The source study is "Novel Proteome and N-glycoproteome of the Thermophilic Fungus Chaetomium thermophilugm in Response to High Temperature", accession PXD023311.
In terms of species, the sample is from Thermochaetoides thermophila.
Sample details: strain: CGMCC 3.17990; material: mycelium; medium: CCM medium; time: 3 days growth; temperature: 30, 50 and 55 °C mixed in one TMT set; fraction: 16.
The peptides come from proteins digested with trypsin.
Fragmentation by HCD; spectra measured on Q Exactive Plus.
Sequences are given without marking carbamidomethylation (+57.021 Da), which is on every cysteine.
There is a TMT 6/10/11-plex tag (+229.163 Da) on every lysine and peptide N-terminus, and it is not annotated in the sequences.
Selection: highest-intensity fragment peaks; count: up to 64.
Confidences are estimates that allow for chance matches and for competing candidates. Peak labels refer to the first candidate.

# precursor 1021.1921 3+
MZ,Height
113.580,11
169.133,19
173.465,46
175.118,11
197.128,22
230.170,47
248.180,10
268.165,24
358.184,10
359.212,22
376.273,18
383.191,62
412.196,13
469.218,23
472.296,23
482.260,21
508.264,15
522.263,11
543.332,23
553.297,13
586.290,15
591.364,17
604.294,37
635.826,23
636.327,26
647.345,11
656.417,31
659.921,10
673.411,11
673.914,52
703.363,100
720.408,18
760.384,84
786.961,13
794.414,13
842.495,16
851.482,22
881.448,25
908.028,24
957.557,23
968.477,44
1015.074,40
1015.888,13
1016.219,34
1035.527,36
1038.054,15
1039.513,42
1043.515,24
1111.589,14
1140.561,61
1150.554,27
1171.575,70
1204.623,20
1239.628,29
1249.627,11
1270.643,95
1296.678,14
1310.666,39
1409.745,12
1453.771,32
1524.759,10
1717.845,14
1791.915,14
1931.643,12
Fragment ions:
175.118,y_1 +R
647.345,y_6
794.414,y_7 +F
881.448,y_8 +S
968.477,y_9 +S
1039.513,y_10 +A
1140.561,y_11 +T
1239.628,y_12 +V
1310.666,y_13 +A
1409.745,y_14 +V
1524.759,y_15 +D
1791.915,y_18 +PVA
604.294,b_3 +DQM
703.363,b_4 +V
760.384,b_5 +G
1043.515,b_7 +PW
1171.575,b_8 +Q
1270.643,b_9 +V
169.133,VP-CO internal
197.128,VP internal
268.165,PVA internal
383.191,PVAD internal
412.196,PWQ internal
469.218,GPWQ internal
482.260,PVADV internal
553.297,PVADVA internal
230.170,tag ion
What it could be:
- DQMVGPWQVPVADVAVTASSFNLTGSR	99%
Modified residues: only the fixed ones
Monoisotopic mass: 3060.5542 Da
Error: +0.1 ppm
Share of listed intensity explained: 56%
Bond coverage: 17 of 26
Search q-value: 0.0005
Source protein: Phosphoribosylformylglycinamidine synthase (CTHT_0031290, G0S4K1)
Position in protein: 695-721
Organism: Chaetomium thermophilum